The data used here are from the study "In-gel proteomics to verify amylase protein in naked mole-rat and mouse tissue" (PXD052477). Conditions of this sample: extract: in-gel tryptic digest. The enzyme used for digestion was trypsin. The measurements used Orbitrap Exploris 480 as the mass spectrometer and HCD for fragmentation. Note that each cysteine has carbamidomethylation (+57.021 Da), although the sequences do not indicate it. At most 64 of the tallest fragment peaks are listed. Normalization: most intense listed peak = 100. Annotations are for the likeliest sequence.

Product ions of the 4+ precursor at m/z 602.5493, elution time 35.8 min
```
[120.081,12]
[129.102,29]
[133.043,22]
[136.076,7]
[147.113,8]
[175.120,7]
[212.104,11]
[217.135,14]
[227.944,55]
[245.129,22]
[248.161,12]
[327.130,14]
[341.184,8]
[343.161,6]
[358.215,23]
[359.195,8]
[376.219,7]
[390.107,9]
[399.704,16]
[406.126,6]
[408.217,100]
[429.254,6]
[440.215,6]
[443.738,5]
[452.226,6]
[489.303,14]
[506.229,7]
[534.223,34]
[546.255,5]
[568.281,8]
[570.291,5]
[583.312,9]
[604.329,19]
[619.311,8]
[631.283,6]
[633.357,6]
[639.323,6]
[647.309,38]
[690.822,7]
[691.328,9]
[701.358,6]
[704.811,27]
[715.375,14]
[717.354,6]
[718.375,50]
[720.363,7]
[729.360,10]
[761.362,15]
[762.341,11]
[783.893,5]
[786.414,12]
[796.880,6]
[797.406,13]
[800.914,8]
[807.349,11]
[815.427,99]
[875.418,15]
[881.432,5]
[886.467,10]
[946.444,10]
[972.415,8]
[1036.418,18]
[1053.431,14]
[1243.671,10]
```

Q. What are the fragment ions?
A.
- y1 +K, 147.11
- y2 +T, 248.16
- y3 +Q, 376.22
- y4 +L, 489.30
- y5 +D, 604.33
- y6 +N, 718.38
- y7 +P, 815.43
- y7 2+, 408.22
- y8 +A, 886.47
- y8 2+, 443.74
- y11 +PFL, 1243.67
- y15 2+, 800.91
- b4, 534.22
- b5 +I, 647.31
- b6 +C, 807.35
- b9 +GGD, 1036.42
- b11 2+ +KP, 631.28
- b12 2+ +F, 704.81
- b13 2+ +L, 761.36
- b14 2+ +A, 796.88
- y1-H2O, 129.10
- y3-H2O, 358.22
- y3-NH3, 359.20
- y6-NH3, 701.36
- y7-H2O, 797.41
- y7-NH3 2+, 399.70
- b3-CH4SO, 341.18
- b5-CH4SO, 583.31
- b9-CH4SO, 972.42
- a4, 506.23
- a5, 619.31
- int. PN, 212.10
- int. PF-CO, 217.14
- int. PF, 245.13
- int. PND, 327.13
- int. NDL, 343.16
- int. CGGD, 390.11
- int. M(+15.99)EE, 406.13
- int. PFLA, 429.25
- int. PNDL, 440.22
- F immonium, 120.08
- C(cam) immonium, 133.04

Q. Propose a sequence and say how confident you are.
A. KM(+15.99)EEICGGDKPFLAPNDLQTK 0.99